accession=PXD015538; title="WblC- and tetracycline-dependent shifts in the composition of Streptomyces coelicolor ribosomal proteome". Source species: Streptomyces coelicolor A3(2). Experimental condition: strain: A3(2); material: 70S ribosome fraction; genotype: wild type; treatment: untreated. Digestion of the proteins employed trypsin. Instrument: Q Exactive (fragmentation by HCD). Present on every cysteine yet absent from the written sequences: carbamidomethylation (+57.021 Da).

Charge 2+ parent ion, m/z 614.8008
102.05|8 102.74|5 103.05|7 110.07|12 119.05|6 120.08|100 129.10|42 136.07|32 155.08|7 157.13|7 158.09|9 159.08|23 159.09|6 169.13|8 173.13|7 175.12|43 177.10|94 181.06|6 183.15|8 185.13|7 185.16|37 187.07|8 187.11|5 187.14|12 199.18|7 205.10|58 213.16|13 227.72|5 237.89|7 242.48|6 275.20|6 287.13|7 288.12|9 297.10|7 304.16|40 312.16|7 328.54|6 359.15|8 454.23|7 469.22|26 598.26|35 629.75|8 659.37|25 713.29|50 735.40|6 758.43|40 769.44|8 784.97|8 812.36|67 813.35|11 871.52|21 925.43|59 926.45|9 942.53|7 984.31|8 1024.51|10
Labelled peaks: 120.08 [imm F], 177.10 [a2], 812.36 [y6], 925.43 [y7], 205.10 [b2], 713.29 [y5], 175.12 [y1], 304.16 [b3], 185.16 [VL-CO internal], 598.26 [y4], 136.07 [imm Y], 469.22 [y3], 213.16 [VL internal], 1024.51 [y8], 158.09 [y1-NH3], 102.05 [imm E]
Match: GFVLVDEYMR [99%]
Mods: none
Molecular formula: C56H85N13O16S
Error: -7.1 ppm
From protein: Dihydrolipoyl dehydrogenase (pdhL, Q9S2Q6)
Position in protein: 310-319
Protein's organism: Streptomyces coelicolor